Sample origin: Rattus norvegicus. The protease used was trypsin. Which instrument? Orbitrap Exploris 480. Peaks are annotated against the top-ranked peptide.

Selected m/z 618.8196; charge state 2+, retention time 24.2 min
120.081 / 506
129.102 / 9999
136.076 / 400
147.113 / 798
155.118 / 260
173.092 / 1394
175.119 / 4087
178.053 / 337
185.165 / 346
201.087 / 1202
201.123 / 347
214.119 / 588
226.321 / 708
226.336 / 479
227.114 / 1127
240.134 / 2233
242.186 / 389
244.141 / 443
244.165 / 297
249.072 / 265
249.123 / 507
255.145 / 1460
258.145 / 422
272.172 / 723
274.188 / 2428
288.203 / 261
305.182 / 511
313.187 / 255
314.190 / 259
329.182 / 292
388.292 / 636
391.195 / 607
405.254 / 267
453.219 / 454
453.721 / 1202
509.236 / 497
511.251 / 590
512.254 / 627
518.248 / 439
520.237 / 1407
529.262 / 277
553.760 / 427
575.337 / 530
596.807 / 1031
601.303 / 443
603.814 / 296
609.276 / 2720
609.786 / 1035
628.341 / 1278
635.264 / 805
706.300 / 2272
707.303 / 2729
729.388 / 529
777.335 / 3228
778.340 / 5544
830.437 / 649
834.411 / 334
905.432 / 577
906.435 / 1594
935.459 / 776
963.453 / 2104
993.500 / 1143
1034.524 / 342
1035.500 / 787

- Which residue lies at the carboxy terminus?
  R, arginine.

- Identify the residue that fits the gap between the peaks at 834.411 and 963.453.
  Delta = 129.042; match: glutamate (E) (residue mass 129.043).

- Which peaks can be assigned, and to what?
  175.119 [y1+ +R]; 274.188 [y2+ +V]; 628.341 [y6+]; 729.388 [y7+ +T]; 830.437 [y8+ +T]; 993.500 [y9+ +Y]; 244.141 [b2+ +SR]; 834.411 [b8+]; 963.453 [b9+ +E]; 227.114 [b2-NH3+]; 935.459 [a9+]; 136.076 [immonium Y]

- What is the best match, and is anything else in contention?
  SRYTTPAGEVR
Est. probability: 0.99